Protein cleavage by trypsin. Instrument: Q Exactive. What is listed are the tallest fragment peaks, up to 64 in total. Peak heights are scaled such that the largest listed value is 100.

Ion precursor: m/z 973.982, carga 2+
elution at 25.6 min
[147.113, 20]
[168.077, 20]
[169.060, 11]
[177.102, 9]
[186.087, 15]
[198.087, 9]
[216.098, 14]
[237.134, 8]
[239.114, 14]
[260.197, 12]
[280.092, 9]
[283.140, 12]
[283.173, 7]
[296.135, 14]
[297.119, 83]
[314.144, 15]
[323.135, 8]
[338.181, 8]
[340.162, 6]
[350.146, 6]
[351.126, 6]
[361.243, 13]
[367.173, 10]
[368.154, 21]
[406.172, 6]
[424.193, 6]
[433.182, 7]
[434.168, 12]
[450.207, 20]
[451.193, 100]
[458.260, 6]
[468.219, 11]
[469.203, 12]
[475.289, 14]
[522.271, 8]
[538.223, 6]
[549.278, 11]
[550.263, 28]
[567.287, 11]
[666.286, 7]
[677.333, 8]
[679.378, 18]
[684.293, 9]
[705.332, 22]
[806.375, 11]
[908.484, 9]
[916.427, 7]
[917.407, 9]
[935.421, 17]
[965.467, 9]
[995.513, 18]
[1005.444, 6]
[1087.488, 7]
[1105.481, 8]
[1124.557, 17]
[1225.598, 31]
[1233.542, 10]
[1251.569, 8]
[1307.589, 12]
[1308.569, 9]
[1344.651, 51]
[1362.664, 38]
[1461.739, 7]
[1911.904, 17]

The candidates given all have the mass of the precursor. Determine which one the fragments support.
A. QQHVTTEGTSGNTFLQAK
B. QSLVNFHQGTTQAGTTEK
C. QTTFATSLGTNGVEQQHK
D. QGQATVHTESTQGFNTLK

D, namely QGQATVHTESTQGFNTLK. b and y ions matched in the spectrum: 2 for A, 2 for B, 2 for C and 13 for D.

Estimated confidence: 99%
Labelled peaks: 147.113 [y1], 260.197 [y2], 361.243 [y3], 475.289 [y4], 679.378 [y6], 908.484 [y8], 995.513 [y9], 1124.557 [y10], 1225.598 [y11], 1362.664 [y12], 1461.739 [y13], 186.087 [b2], 314.144 [b3], 458.260 [y4-NH3], 1344.651 [y12-H2O], 168.077 [b2-H2O], 169.060 [b2-NH3], 296.135 [b3-H2O], 297.119 [b3-NH3], 367.173 [b4-H2O], 368.154 [b4-NH3], 468.219 [b5-H2O], 469.203 [b5-NH3], 567.287 [b6-H2O], 705.332 [b7-NH3], 806.375 [b8-NH3], 935.421 [b9-NH3], 1251.569 [b12-NH3], 1307.589 [b13-H2O], 1308.569 [b13-NH3], 965.467 [precursor-NH3²⁺], 198.087 [internal NT-H2O], 216.098 [internal NT], 237.134 [internal VH], 239.114 [internal HT], 338.181 [internal TVH]